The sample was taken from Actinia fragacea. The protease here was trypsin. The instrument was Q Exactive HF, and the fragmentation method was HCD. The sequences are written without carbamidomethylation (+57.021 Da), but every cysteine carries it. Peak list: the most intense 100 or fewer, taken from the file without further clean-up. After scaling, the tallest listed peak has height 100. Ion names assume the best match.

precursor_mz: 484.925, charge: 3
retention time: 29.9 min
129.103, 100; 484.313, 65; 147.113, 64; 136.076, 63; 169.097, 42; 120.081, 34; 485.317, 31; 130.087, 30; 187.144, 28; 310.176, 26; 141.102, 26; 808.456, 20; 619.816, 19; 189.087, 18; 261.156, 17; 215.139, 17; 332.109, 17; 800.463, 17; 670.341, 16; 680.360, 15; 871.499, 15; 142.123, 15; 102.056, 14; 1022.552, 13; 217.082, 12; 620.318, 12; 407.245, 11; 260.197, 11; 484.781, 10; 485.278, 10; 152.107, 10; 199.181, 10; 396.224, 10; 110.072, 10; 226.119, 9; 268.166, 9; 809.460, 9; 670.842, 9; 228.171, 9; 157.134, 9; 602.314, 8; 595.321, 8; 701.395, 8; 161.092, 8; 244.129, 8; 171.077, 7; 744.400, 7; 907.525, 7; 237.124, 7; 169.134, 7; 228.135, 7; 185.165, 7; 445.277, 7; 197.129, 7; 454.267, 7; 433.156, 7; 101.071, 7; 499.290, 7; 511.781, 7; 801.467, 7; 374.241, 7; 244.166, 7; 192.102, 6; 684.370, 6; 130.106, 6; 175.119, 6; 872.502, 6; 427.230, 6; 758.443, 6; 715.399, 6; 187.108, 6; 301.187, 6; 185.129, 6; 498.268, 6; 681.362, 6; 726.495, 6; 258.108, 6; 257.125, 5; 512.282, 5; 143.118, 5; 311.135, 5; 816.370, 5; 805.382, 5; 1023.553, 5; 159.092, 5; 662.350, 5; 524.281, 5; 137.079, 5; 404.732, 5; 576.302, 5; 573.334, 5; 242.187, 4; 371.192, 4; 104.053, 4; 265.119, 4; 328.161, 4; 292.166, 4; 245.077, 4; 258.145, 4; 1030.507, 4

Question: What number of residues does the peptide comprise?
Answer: Number of residues: 12.

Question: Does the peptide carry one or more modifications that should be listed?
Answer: No, there is none to report.

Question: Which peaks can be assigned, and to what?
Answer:
- y1, 147.113
- y2, 310.176
- y5, 680.360
- y6, 808.456
- y6^2, 404.732
- y7, 907.525
- y7^2, 454.267
- y8, 1022.552
- y8^2, 511.781
- y9^2, 576.302
- y10^2, 619.816
- y11^2, 670.341
- b2, 215.139
- b9, 1030.507
- y1-18, 129.103
- y1-17, 130.087
- y2-18, 292.166
- y5-18, 662.350
- b2-18, 197.129
- a2, 187.144
- int SED, 332.109
- int EQI, 371.192
- int TSED, 433.156
- int KEQI, 499.290
- Imm-Q, 101.071
- Imm-E, 102.056
- Imm-Y, 136.076
- y1-18 isotope, 130.106
- Imm-Y isotope, 137.079
- y8^2 isotope, 512.282
- y10^2 isotope, 620.318
- y11^2 isotope, 670.842
- y5 isotope, 681.362
- y6 isotope, 809.460
- y8 isotope, 1023.553

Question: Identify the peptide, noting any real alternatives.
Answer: LTSEDVKEQIYK
How sure: 99%
Close rivals: n/a

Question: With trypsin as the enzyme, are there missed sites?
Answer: 1 left uncut: after K7.

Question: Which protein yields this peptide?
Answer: Small ribosomal subunit protein uS15 (LOC116299558, A0A6P8I7U3, Actinia tenebrosa), residues 28 to 39.

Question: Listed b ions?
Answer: b2 and b9.